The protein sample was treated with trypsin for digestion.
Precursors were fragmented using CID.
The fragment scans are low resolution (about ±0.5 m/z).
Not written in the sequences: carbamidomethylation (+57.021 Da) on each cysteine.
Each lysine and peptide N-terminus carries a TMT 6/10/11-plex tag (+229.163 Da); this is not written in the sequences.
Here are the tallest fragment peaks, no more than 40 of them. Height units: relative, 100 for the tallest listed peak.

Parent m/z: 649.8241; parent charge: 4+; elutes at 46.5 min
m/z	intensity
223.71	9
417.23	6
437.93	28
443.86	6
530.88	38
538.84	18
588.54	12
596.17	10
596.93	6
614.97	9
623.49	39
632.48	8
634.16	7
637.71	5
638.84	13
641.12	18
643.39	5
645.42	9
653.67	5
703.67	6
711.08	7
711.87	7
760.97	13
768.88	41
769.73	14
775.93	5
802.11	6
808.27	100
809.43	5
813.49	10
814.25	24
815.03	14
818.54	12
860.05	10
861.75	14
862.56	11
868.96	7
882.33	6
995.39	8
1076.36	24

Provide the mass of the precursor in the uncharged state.
Applying (m/z − 1.00728) × 4 yields 2595.267 Da.

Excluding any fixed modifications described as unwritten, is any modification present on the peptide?
No modifications to list.

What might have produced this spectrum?
  TAKDSDDDDDVTVTVDRDR (confidence 99%)

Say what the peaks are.
223.71 is y3++ | 437.93 is b4++ | 530.88 is y9++ | 538.84 is b6++ | 588.54 is y10++ | 596.17 is b7++ | 653.67 is b8++ | 711.08 is b9++ | 760.97 is y6+ or y13++ | 768.88 is b10++ | 808.27 is b18+++ | 818.54 is y14++ or b11++ | 860.05 is y7+ | 861.75 is y15++ | 868.96 is b12++ | 1076.36 is b6+

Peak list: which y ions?
y3, y7, y9, y10 and y15.